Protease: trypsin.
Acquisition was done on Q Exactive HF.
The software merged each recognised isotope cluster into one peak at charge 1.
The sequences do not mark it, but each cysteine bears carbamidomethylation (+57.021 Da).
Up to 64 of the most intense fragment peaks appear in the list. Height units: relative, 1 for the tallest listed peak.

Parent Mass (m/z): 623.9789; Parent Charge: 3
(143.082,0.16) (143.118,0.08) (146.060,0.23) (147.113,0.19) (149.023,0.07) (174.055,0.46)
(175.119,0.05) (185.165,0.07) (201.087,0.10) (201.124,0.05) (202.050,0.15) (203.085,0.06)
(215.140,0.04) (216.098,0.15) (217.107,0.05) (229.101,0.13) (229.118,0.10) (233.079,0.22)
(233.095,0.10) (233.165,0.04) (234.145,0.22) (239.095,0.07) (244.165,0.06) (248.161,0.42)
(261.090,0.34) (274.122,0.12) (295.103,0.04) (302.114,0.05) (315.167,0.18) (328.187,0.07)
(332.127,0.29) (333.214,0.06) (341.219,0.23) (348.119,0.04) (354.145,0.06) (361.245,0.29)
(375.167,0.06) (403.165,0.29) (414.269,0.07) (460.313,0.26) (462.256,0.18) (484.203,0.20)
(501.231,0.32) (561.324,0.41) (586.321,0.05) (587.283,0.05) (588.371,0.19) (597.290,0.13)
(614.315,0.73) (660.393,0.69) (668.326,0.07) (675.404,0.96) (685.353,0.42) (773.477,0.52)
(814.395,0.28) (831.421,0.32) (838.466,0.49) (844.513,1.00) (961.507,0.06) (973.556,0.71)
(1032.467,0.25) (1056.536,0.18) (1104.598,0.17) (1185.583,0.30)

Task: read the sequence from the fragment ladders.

The neutral mass calculated from the precursor m/z 623.9789 and charge 3+ is 1868.915 Da.

y series | from C-terminus | start H2O + H+ (19.018):
y1 147.113: +128.095 = K
y2 248.161: +101.048 = T
y3 361.245: +113.084 = L/I
y4 460.313: +99.068 = V
y5 588.371: +128.058 = Q
y6 675.404: +87.033 = S
y7 838.466: +163.062 = Y
y 1056.536: +218.070 = a gap that may be A + M(+15.99), or M + S (this step gives no order)
y 1185.583: +129.047 = E
Last y -> MH+ (whole peptide): 684.34 = a stretch that the mass alone does not identify

b series, N-terminal end first, starting from the mass of a proton (1.007):
b 501.231: +500.224 = a stretch that the mass alone does not identify
b 614.315: +113.084 = L/I
b 685.353: +71.038 = A
b 814.395: +129.042 = E
b 1032.467: +218.072 = a gap that may be A + M(+15.99), or M + S (this step gives no order)

What the steps support is [500.224 Da]LAE[218.072 Da]YSQVLTK; they leave the rest open. Leu and Ile weigh the same, so both are written L.

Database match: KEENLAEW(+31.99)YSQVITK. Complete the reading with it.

Gap 500.224 -> KEEN (500.223)
Gap 218.072 -> W(+31.99) (218.069)
Whole peptide: calculated 1868.916 Da, measured 1868.915.

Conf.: 0.90
Fragment annotation: y1 (147.113) | y2 (248.161) | y3 (361.245) | y4 (460.313) | y5 (588.371) | y6 (675.404) | y7 (838.466) | y8 (1056.536) | y9 (1185.583) | b4 (501.231) | b5 (614.315) | b6 (685.353) | b7 (814.395) | b8 (1032.467) | b4-NH3 (484.203) | b5-NH3 (597.290) | b6-NH3 (668.326) | a5 (586.321) | SQV internal (315.167) | QVI internal (341.219)